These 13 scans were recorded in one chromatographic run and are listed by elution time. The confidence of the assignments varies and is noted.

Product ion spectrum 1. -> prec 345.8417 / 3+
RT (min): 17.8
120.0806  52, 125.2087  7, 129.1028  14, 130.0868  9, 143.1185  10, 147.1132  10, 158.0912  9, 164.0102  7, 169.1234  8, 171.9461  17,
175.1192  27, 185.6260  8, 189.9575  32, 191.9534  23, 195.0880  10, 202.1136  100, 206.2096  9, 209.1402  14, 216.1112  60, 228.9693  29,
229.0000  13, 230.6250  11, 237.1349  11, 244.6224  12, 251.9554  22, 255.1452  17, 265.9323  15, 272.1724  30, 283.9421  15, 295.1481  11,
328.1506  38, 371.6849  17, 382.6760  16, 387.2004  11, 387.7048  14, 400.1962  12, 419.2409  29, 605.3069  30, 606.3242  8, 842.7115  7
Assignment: HVGHGEFPR [99%]
Labelled peaks:
y1+: 175.1192
y2+: 272.1724
y3+: 419.2409
y5+: 605.3069
y6++: 371.6849
y7++: 400.1962
b2+: 237.1349
b4++: 216.1112
b5++: 244.6224
b7++: 382.6760
y1-NH3+: 158.0912
y2-NH3+: 255.1452
a2+: 209.1402
int. GH: 195.0880
imm(F): 120.0806

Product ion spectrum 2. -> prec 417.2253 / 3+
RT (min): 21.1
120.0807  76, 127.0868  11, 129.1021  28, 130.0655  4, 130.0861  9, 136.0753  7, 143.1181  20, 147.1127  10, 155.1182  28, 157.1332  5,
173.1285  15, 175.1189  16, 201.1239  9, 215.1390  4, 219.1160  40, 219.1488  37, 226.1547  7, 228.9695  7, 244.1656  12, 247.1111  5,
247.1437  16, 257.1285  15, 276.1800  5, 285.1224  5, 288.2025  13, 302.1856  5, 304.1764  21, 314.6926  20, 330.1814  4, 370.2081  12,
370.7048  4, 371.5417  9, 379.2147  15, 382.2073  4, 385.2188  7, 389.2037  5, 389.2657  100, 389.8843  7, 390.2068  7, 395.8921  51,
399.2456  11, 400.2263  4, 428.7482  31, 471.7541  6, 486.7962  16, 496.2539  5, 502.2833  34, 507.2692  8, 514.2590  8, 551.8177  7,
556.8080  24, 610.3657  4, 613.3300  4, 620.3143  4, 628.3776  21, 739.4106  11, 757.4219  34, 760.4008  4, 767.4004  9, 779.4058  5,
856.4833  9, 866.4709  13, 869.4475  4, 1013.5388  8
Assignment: M[+15.9949]VFVEGAK[+14.0157]NPK [85%]
Labelled peaks:
y1+: 147.1127
y2+: 244.1656
y6+: 628.3776
y6++: 314.6926
y7+: 757.4219
y7++: 379.2147
y8+: 856.4833
y8++: 428.7482
y9++: 502.2833
y10++: 551.8177
b2+: 247.1111
y1-H2O+: 129.1021
y1-NH3+: 130.0861
y2-H2O+: 226.1547
y7-H2O+: 739.4106
y7-H2O++: 370.2081
y7-NH3++: 370.7048
b3-CH4SO+: 330.1814
a2+: 219.1160
precursor-CH4SO+++: 395.8921
int. GAK[+14.0157]N: 385.2188
imm(F): 120.0807

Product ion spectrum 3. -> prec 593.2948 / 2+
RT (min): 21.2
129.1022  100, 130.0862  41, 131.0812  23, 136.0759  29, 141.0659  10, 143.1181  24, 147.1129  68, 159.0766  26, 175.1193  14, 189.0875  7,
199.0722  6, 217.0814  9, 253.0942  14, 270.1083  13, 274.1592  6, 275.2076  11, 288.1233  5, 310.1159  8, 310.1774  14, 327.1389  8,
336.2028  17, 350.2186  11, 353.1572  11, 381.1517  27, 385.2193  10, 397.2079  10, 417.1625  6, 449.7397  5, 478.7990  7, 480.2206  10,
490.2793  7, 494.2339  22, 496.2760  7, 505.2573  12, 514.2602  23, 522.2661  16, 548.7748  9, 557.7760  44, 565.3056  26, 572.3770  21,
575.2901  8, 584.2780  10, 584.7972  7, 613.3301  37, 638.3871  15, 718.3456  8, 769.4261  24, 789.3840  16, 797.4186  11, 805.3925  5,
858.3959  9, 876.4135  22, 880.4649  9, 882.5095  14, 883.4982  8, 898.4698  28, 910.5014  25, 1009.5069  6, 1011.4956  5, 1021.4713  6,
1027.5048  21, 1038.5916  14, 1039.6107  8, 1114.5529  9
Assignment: ASEEMK[+14.0157]VSYK [90%]
Labelled peaks:
y1+: 147.1129
y2+: 310.1774
y3+: 397.2079
y4+: 496.2760
y5+: 638.3871
y6+: 769.4261
y6++: 385.2193
y7+: 898.4698
y7++: 449.7397
y8+: 1027.5048
y8++: 514.2602
y9+: 1114.5529
y9++: 557.7760
b2+: 159.0766
b4+: 417.1625
b7+: 789.3840
b8+: 876.4135
y1-H2O+: 129.1022
y1-NH3+: 130.0862
y7-H2O+: 880.4649
y8-H2O+: 1009.5069
y8-H2O++: 505.2573
y9-H2O++: 548.7748
b2-H2O+: 141.0659
b3-H2O+: 270.1083
b8-H2O+: 858.3959
b9-H2O+: 1021.4713
a2+: 131.0812
int. SE-CO: 189.0875
int. SE-H2O: 199.0722
int. SE: 217.0814
int. MK[+14.0157]: 274.1592
imm(Y): 136.0759

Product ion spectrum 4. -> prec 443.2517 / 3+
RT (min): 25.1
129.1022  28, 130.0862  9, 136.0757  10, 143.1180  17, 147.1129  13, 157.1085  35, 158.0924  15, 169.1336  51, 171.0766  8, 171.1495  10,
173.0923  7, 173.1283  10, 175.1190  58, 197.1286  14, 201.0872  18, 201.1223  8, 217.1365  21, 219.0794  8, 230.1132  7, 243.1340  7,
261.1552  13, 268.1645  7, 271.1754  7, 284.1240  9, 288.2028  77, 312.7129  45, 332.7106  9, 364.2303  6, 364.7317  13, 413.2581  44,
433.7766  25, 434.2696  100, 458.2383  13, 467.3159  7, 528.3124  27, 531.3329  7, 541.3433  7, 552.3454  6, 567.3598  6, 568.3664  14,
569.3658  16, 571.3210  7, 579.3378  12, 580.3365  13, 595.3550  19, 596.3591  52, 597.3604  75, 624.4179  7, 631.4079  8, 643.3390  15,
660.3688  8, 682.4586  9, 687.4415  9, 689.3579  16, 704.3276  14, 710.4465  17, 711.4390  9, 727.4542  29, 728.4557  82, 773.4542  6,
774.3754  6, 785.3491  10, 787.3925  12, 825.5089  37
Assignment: unknown

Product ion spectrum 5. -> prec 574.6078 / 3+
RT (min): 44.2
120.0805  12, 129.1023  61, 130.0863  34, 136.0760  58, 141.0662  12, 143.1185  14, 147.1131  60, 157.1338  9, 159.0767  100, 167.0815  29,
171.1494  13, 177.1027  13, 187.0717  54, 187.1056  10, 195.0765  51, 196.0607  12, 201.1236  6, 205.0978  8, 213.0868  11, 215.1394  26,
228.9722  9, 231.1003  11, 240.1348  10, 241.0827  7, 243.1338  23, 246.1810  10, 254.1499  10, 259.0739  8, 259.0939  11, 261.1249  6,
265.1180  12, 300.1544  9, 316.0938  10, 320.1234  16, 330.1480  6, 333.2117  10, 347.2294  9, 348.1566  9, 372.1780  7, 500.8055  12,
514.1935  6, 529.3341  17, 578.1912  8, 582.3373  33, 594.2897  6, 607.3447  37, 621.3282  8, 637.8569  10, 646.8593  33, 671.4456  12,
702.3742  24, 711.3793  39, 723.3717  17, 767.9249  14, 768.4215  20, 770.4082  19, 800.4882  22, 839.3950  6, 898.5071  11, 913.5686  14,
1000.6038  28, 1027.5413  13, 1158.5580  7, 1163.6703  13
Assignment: EM[+15.9949]GFN[+0.9840]VEKYPYSIK [90%]
Labelled peaks:
y1+: 147.1131
y3+: 347.2294
y5+: 607.3447
y6+: 770.4082
y7+: 898.5071
y8+: 1027.5413
y10++: 621.3282
y12++: 723.3717
y1-H2O+: 129.1023
y1-NH3+: 130.0863
b2-CH4SO+: 213.0868
b2-H2O+: 259.0739
b3-H2O+: 316.0938
b5-H2O+: 578.1912
int. GFN[+0.9840]: 320.1234
int. PYS-H2O: 330.1480
int. PYS: 348.1566
imm(F): 120.0805
imm(Y): 136.0760

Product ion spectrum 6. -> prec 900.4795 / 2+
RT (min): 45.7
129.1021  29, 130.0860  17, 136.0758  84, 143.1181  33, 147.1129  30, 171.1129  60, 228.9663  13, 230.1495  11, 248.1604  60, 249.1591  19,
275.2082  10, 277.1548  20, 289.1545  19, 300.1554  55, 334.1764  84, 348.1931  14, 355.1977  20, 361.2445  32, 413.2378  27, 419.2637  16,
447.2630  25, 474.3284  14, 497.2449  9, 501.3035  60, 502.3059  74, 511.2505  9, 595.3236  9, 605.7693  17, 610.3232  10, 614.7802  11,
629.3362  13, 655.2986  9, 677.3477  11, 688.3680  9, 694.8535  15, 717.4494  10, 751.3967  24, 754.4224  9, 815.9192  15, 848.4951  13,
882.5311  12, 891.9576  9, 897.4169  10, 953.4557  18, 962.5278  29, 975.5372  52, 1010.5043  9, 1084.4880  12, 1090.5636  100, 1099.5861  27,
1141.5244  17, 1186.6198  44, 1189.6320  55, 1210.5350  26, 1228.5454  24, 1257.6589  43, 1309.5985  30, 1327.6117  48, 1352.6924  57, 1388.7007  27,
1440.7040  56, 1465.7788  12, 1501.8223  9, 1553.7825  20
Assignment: VAYIYVN[+0.9840]GSGFAGRPVK picked at isotope +1 [65%]
Labelled peaks:
y1+: 147.1129
y10+: 975.5372
y11+: 1090.5636
y12+: 1189.6320
y12++: 595.3236
y13+: 1352.6924
y14+: 1465.7788
b2+: 171.1129
b3+: 334.1764
b4+: 447.2630
b5+: 610.3232
b15+: 1553.7825
y1-H2O+: 129.1021
y1-NH3+: 130.0860
a2+: 143.1181
a4+: 419.2637
int. AYI: 348.1931
imm(Y): 136.0758

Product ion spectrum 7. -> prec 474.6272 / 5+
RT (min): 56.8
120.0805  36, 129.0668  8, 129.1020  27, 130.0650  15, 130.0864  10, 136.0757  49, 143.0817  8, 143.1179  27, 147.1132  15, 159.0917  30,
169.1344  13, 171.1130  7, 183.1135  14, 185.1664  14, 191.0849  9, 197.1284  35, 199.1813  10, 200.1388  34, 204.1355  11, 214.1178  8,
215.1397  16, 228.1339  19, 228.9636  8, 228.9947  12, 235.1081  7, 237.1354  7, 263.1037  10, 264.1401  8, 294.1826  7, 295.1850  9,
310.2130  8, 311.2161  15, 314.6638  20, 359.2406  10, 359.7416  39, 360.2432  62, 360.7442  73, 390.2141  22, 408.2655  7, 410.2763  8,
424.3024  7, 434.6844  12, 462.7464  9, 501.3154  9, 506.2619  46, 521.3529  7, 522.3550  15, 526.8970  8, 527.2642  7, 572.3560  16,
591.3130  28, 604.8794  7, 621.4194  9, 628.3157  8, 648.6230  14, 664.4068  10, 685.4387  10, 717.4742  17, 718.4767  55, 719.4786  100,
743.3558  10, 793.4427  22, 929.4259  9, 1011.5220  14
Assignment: unknown

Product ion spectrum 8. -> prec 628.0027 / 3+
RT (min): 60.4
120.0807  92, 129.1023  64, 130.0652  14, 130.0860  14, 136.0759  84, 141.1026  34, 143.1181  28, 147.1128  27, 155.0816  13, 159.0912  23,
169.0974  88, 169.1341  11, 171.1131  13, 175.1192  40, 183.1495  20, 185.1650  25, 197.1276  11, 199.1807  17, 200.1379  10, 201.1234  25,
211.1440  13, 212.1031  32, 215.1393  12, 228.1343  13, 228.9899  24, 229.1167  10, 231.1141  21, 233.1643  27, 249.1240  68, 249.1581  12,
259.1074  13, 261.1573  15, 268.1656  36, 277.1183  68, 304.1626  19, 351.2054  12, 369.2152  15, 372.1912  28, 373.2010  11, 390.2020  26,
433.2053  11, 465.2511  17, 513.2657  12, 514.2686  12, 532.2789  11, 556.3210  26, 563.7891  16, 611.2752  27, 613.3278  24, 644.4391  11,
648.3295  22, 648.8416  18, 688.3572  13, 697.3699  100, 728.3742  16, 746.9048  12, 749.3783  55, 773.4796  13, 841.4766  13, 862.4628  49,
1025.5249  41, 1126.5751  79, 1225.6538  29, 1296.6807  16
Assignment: unassigned

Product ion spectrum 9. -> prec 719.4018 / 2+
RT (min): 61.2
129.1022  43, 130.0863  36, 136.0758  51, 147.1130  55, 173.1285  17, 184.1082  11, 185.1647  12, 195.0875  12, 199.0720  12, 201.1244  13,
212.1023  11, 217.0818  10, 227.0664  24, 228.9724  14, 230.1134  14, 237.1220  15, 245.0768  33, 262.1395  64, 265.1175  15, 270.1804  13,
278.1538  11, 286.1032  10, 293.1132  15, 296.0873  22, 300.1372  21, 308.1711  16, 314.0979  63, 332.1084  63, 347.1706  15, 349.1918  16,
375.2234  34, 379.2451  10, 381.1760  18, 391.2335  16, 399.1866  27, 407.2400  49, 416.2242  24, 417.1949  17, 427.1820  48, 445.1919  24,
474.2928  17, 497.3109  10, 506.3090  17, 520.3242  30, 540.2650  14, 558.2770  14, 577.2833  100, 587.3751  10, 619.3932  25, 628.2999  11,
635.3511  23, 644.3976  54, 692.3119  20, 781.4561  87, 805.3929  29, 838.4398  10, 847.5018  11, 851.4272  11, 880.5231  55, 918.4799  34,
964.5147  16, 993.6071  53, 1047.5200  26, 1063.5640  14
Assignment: EDSILVHGLVLDK [99%]
Labelled peaks:
y1+: 147.1130
y2+: 262.1395
y3+: 375.2234
y4+: 474.2928
y5+: 587.3751
y6+: 644.3976
y7+: 781.4561
y7++: 391.2335
y8+: 880.5231
y9+: 993.6071
y9++: 497.3109
b2+: 245.0768
b3+: 332.1084
b4+: 445.1919
b5+: 558.2770
b8+: 851.4272
b9+: 964.5147
y1-H2O+: 129.1022
y1-NH3+: 130.0863
b2-H2O+: 227.0664
b3-H2O+: 314.0979
b4-H2O+: 427.1820
b5-H2O+: 540.2650
a2+: 217.0818
a4+: 417.1949
int. SI-CO: 173.1285
int. HG: 195.0875
int. SI: 201.1244
int. GLV: 270.1804
int. HGL: 308.1711
int. LVHG: 407.2400

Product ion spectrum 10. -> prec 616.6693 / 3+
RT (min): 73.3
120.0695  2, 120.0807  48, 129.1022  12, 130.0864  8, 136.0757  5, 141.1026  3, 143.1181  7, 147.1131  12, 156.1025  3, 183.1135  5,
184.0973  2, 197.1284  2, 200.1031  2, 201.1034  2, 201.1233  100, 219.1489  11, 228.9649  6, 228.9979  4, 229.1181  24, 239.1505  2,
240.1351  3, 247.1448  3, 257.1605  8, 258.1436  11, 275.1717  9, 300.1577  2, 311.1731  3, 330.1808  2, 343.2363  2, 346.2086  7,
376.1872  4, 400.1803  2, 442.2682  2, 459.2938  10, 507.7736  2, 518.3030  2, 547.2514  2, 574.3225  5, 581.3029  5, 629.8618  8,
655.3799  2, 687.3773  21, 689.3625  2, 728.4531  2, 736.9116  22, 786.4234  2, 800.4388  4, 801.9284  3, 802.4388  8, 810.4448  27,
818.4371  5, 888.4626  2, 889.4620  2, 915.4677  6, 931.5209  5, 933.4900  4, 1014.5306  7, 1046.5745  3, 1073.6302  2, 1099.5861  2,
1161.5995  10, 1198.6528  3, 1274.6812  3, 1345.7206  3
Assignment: DLFVDNAK[+14.0157]IMIDLAQK [85%]
Labelled peaks:
y1+: 147.1131
y2+: 275.1717
y3+: 346.2086
y4+: 459.2938
y5+: 574.3225
y7+: 818.4371
y8+: 931.5209
y9+: 1073.6302
y11++: 629.8618
y12++: 687.3773
y13++: 736.9116
y14++: 810.4448
b2+: 229.1181
b3+: 376.1872
b10+: 1161.5995
b10++: 581.3029
b11+: 1274.6812
y1-H2O+: 129.1022
y1-NH3+: 130.0864
y2-H2O+: 257.1605
y2-NH3+: 258.1436
y4-NH3+: 442.2682
y7-H2O+: 800.4388
y14-NH3++: 801.9284
a2+: 201.1233
int. AQ: 200.1031
int. FV-CO: 219.1489
int. FV: 247.1448
int. DLA: 300.1577
int. VDNA: 400.1803
imm(F): 120.0807

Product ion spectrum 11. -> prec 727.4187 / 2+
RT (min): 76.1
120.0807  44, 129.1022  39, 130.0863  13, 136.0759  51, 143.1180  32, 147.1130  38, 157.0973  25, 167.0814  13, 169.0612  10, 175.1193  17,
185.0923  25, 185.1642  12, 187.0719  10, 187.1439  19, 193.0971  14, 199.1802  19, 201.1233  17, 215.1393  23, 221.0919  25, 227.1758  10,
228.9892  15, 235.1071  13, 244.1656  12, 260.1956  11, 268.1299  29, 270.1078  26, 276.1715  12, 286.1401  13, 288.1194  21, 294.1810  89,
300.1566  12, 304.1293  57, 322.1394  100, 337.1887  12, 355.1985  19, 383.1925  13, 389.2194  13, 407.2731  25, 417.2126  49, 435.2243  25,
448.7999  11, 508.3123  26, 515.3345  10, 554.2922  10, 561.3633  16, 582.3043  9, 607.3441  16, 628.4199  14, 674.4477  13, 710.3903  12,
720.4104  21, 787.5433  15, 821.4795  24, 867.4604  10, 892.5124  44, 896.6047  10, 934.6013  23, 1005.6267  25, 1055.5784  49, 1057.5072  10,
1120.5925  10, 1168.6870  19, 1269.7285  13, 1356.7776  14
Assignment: PSTYAFIISTLLK [99%]
Labelled peaks:
y1+: 147.1130
y2+: 260.1956
y5+: 561.3633
y6+: 674.4477
y7+: 787.5433
y8+: 934.6013
y9+: 1005.6267
y10+: 1168.6870
y11+: 1269.7285
y12+: 1356.7776
b2+: 185.0923
b3+: 286.1401
y1-H2O+: 129.1022
y1-NH3+: 130.0863
b2-H2O+: 167.0814
b3-H2O+: 268.1299
a2+: 157.0973
imm(F): 120.0807
imm(Y): 136.0759

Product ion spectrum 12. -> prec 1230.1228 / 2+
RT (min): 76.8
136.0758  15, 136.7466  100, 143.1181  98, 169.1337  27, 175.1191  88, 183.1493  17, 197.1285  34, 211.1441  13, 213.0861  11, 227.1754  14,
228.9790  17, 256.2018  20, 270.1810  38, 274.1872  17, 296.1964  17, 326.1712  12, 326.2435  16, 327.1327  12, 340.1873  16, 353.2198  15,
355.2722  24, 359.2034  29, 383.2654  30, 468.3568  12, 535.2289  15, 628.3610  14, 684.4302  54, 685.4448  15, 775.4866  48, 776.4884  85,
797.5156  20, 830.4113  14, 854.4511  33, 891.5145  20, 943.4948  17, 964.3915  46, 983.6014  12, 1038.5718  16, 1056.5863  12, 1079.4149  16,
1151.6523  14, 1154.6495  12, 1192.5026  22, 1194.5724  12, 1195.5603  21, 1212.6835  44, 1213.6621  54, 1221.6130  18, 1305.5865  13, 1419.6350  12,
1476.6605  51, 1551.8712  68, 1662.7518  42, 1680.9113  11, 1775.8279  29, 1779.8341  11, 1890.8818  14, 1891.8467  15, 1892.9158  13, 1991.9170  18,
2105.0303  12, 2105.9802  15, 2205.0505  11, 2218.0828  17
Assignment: IK[+14.0157]VLTDLWGNILDNWENMDR [85%]
Labelled peaks:
y1+: 175.1191
y4+: 535.2289
y7+: 964.3915
y8+: 1079.4149
y9+: 1192.5026
y10+: 1305.5865
y11+: 1419.6350
y12+: 1476.6605
y13+: 1662.7518
y14+: 1775.8279
y16+: 1991.9170
b2+: 256.2018
b3+: 355.2722
b4+: 468.3568
b6+: 684.4302
b7+: 797.5156
b8+: 983.6014
b10+: 1154.6495
precursor-NH3++: 1221.6130

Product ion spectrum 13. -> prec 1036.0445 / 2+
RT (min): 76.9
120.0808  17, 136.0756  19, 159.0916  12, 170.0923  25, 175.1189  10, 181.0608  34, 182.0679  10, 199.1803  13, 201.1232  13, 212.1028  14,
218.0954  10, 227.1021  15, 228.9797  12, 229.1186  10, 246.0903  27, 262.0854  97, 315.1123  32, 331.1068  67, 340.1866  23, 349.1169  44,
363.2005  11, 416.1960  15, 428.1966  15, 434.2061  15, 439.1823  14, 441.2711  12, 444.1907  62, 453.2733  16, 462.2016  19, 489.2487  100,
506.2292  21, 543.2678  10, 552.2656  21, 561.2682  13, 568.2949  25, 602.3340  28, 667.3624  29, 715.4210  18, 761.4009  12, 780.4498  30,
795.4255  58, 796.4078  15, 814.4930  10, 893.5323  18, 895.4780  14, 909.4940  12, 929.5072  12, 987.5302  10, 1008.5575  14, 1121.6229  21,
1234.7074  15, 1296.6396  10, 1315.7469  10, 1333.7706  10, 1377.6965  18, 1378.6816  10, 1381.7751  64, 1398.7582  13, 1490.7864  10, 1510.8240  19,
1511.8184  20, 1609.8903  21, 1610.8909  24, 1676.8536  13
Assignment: NM[+15.9949]SIAE[+14.0157]PE[+14.0157]IIDVLLPNMK [30%]
Labelled peaks:
y4+: 489.2487
y5+: 602.3340
y6+: 715.4210
y7+: 814.4930
y8+: 929.5072
y14+: 1609.8903
b2+: 262.0854
b3+: 349.1169
b4+: 462.2016
b3-H2O+: 331.1068
b4-H2O+: 444.1907
a4+: 434.2061
int. IIDV: 441.2711
y14+ M+1: 1610.8909

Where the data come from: The sample: organism: Metallosphaera javensis; material: whole cells; treatment: none (host monoculture). The peptides result from digestion with trypsin. Instrument used: Orbitrap Exploris 480. Fragmentation used: HCD.